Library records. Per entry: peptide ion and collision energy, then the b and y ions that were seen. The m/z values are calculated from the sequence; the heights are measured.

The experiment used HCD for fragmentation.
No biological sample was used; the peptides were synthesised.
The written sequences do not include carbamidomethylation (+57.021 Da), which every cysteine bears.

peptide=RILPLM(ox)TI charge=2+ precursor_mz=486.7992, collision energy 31
132.102 : 0.22 y1+
233.150 : 0.31 y2+
240.668 : 0.11 b4++
270.192 : 0.04 b2+
297.210 : 0.06 b5++
370.728 : 0.12 b6++
380.185 : 0.04 y3+
383.277 : 0.68 b3+
480.329 : 0.04 b4+
590.322 : 0.04 y5+
593.413 : 1.00 b5+
740.449 : 0.40 b6+
841.496 : 0.12 b7+

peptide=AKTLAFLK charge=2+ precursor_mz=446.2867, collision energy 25
147.113 : 0.14 y1+
200.139 : 0.38 b2+
260.197 : 0.08 y2+
301.187 : 0.05 b3+
407.265 : 0.07 y3+
410.768 : 0.17 y7++
414.271 : 0.02 b4+
478.302 : 0.12 y4+
485.308 : 0.02 b5+
591.386 : 0.17 y5+
632.377 : 0.04 b6+
692.434 : 1.00 y6+
745.461 : 0.06 b7+

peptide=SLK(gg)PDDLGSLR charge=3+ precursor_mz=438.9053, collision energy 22
175.119 : 0.02 y1+
201.123 : 0.13 b2+
216.632 : 0.02 y4++
273.174 : 0.04 y5++
288.203 : 0.03 y2+
328.174 : 0.01 b5++
375.235 : 0.10 y3+
385.688 : 0.04 b6++
432.257 : 1.00 y4+
436.727 : 0.27 y8++
442.230 : 0.05 b7++
443.261 : 0.28 b3+
545.341 : 0.07 y5+
557.796 : 0.44 y9++
655.341 : 0.05 b5+
660.367 : 0.04 y6+
770.368 : 0.25 b6+
775.394 : 0.03 y7+
872.447 : 0.03 y8+
883.452 : 0.01 b7+

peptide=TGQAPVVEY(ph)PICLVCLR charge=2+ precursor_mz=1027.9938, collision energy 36
159.076 : 0.12 b2+
175.119 : 0.14 y1+
287.135 : 0.54 b3+
288.203 : 0.05 y2+
358.172 : 0.20 b4+
448.234 : 0.20 y3+
455.225 : 0.07 b5+
547.302 : 0.12 y4+
554.293 : 0.06 b6+
660.386 : 0.13 y5+
820.417 : 0.25 y6+
933.501 : 0.03 y7+
1030.554 : 1.00 y8+
1273.583 : 0.33 y9+
1402.626 : 0.12 y10+
1501.694 : 0.34 y11+
1600.763 : 0.06 y12+
1697.815 : 0.17 y13+

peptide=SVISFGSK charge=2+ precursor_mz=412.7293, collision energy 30
147.113 : 0.05 y1+
187.108 : 0.33 b2+
234.145 : 0.09 y2+
291.166 : 0.21 y3+
300.192 : 0.01 b3+
319.679 : 0.01 y6++
438.235 : 0.25 y4+
525.267 : 0.51 y5+
638.351 : 1.00 y6+
737.419 : 0.02 y7+

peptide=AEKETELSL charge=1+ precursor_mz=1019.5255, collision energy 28
201.087 : 0.02 b2+
219.134 : 0.03 y2+
329.182 : 0.13 b3+
332.218 : 0.03 y3+
458.225 : 0.44 b4+
461.261 : 0.02 y4+
559.272 : 0.30 b5+
562.308 : 0.03 y5+
688.315 : 0.71 b6+
691.351 : 0.03 y6+
801.399 : 1.00 b7+
819.446 : 0.24 y7+
888.431 : 0.55 b8+

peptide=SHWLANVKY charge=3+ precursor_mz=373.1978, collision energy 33
182.081 : 0.10 y1+
205.126 : 0.01 y3++
225.098 : 1.00 b2+
262.147 : 0.01 y4++
310.176 : 0.39 y2+
409.245 : 0.07 y3+
411.178 : 0.93 b3+
523.287 : 0.09 y4+
524.262 : 0.26 b4+
594.325 : 0.02 y5+
595.299 : 0.05 b5+

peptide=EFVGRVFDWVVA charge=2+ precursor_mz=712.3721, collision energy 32
189.123 : 0.63 y2+
277.118 : 0.10 b2+
288.192 : 0.02 y3+
376.187 : 0.02 b3+
475.740 : 0.04 b8++
568.780 : 0.19 b9++
589.298 : 0.05 y5+
618.314 : 0.06 b10++
667.848 : 0.01 b11++
688.378 : 0.05 b6+
835.435 : 0.08 y7+
950.473 : 0.85 b8+
1048.557 : 0.05 y9+
1136.552 : 1.00 b9+
1147.626 : 0.06 y10+
1235.621 : 0.78 b10+

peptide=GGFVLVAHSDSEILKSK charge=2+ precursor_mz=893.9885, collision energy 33
147.113 : 0.11 y1+
234.145 : 0.69 y2+
262.119 : 0.84 b3+
361.187 : 0.99 b4+
362.240 : 0.49 y3+
474.271 : 0.75 b5+
475.324 : 0.18 y4+
572.304 : 0.17 y10++
573.340 : 0.21 b6+
607.822 : 0.19 y11++
763.433 : 0.55 y14++
781.436 : 0.21 b8+
804.483 : 0.19 y7+
1006.542 : 0.61 y9+
1143.600 : 0.90 y10+
1199.569 : 0.61 b12+
1214.638 : 1.00 y11+
1312.653 : 0.52 b13+
1425.737 : 0.20 b14+
1426.790 : 0.26 y13+

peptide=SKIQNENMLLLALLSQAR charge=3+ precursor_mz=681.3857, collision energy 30
175.119 : 0.12 y1+
246.156 : 0.11 y2+
374.215 : 0.25 y3+
407.706 : 0.08 b7++
461.247 : 1.00 y4+
473.227 : 0.04 b8++
529.769 : 0.36 b9++
571.320 : 0.06 b5+
574.331 : 0.78 y5+
586.311 : 0.37 b10++
642.853 : 0.25 b11++
678.371 : 0.25 b12++
687.415 : 0.77 y6+
758.452 : 0.96 y7+
814.405 : 0.15 b7+
871.536 : 0.57 y8+
945.446 : 0.27 b8+
984.620 : 0.19 y9+
1058.530 : 0.44 b9+
1171.614 : 0.31 b10+
1355.735 : 0.10 b12+